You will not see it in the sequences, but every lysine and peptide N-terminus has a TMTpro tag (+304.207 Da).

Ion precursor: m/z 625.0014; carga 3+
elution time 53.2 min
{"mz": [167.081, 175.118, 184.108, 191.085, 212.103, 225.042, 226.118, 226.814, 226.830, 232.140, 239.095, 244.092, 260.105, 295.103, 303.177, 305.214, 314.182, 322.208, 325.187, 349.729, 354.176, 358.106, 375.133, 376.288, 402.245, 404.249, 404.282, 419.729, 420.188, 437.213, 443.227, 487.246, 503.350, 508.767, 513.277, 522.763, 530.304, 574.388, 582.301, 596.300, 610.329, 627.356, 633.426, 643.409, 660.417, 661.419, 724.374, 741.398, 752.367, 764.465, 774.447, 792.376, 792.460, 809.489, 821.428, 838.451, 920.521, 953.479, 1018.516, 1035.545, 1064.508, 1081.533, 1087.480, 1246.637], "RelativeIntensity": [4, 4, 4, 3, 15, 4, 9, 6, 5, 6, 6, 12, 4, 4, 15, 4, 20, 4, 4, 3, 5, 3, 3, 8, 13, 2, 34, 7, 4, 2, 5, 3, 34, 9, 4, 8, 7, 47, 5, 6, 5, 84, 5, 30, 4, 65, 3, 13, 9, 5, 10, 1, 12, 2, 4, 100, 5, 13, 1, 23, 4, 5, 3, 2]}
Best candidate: VVASMQDPNPQVAGR
Est. probability: 99%
Not ruled out: none close
Calculated mass: 1871.9848 Da | Explained intensity: 86% | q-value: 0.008 | Observed mass: 1871.982 Da
Assignments: 175.118 [y1]; 184.108 [internal PN-CO]; 212.103 [internal PN]; 226.118 [internal PQ]; 232.140 [y2]; 244.092 [internal QD]; 260.105 [internal MQ]; 303.177 [y3]; 305.214 [whole tag]; 314.182 [y6^2]; 325.187 [internal PQV]; 375.133 [internal MQD]; 376.288 [a1]; 402.245 [y4]; 404.282 [b1]; 419.729 [y8^2]; 437.213 [internal PNPQ]; 503.350 [b2]; 513.277 [y5-NH3]; 530.304 [y5]; 574.388 [b3]; 610.329 [y6-NH3]; 627.356 [y6]; 633.426 [a4]; 643.409 [b4-H2O]; 661.419 [b4]; 724.374 [y7-NH3]; 741.398 [y7]; 764.465 [a5]; 774.447 [b5-H2O]; 792.460 [b5]; 821.428 [y8-NH3]; 838.451 [y8]; 920.521 [b6]; 953.479 [y9]; 1018.516 [b7-NH3]; 1035.545 [b7]; 1064.508 [y10-NH3]; 1081.533 [y10]; 1246.637 [b9]

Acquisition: The sample was digested using trypsin. What were the spectra measured on? Orbitrap Fusion Lumos.